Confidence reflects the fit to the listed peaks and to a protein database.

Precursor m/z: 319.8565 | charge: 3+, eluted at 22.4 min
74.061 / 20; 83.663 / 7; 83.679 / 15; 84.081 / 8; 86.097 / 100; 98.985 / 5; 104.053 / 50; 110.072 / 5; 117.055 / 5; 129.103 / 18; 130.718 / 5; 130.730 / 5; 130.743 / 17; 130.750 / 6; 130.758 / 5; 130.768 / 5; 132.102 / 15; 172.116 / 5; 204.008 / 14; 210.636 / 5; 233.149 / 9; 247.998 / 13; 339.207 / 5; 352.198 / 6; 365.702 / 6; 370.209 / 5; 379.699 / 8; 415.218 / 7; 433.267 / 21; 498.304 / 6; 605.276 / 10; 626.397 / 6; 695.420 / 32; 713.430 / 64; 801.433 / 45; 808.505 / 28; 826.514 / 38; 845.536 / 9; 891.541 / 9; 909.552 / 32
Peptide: MISKKHTL 0.99
Modified residues: none; Calculated mass: 956.5477 Da; Error: -0.1 ppm; Backbone bonds with an ion: 7 of 7; Protein's organism: Homo sapiens; Precursor neutral mass: 956.548 Da
Fragment matches: 132.102 (y1+), 233.149 (y2+), 370.209 (y3+), 498.304 (y4+), 626.397 (y5+), 713.430 (y6+), 826.514 (y7+), 352.198 (y3-H2O+), 695.420 (y6-H2O+), 808.505 (y7-H2O+), 74.061 (immonium T), 84.081 (immonium K-NH3), 86.097 (immonium L/I), 104.053 (immonium M), 110.072 (immonium H)

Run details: Species: Homo sapiens. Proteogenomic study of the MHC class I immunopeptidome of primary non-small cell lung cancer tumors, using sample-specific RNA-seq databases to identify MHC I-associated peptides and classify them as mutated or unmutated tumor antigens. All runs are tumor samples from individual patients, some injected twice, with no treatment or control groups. Sample details: material: lung tumor tissue; clinical group: non-small cell lung carcinoma; extract: MHC class I immunoprecipitation (W6/32), eluted peptides. The peptides under study were measured in the absence of a protease digestion step. What were the spectra measured on? orbitrap.